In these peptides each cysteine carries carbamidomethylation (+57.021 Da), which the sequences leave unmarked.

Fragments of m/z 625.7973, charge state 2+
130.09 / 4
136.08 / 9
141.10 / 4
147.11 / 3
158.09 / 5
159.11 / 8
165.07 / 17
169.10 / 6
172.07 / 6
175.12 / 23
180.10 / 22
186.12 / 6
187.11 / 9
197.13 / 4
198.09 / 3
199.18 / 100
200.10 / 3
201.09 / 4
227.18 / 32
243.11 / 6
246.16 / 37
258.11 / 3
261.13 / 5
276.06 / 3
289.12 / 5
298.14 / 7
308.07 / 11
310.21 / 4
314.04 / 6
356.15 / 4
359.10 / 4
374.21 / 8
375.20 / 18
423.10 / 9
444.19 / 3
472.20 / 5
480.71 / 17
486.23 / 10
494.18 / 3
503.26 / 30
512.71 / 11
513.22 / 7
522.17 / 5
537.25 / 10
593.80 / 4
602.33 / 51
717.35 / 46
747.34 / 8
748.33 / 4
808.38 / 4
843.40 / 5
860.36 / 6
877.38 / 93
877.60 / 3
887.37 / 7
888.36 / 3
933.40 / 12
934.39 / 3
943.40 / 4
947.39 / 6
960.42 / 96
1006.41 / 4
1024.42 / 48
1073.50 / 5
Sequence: LIM[Oxidation]CDVQEAR
How sure: 0.99
Alternative assignments: none in contention
Monoisotopic mass: 1249.5795 Da; Cleavages seen: 8 of 9; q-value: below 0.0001; Measured neutral mass: 1249.580 Da; Stretches of unproven order: none
Annotated peaks:
- a2, 199.18
- y8-CH4SO, 960.42
- y7, 877.38
- y5, 602.33
- y8, 1024.42
- y6, 717.35
- y2, 246.16
- b2, 227.18
- y4, 503.26
- y1, 175.12
- y3, 375.20
- y8-CH4SO++, 480.71
- internal M[Oxidation]C, 308.07
- y8++, 512.71
- y4-NH3, 486.23
- internal M[Oxidation]CD, 423.10
- b3, 374.21
- y7-NH3, 860.36
- y1-NH3, 158.09
- y9-CH4SO, 1073.50
- internal IM[Oxidation], 261.13
- internal M[Oxidation]CDV, 522.17
- b3-CH4SO, 310.21
- b6, 748.33
- y8-H2O, 1006.41
- internal EA, 201.09
- internal QE, 258.11
- internal CD, 276.06

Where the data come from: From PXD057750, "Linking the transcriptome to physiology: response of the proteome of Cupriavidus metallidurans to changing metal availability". Material from Cupriavidus metallidurans CH34 was analysed. Sample details: medium: Tris-buffered mineral salt medium with sodium gluconate. Protein digestion was performed with trypsin. Acquisition: HCD on Orbitrap Exploris 480.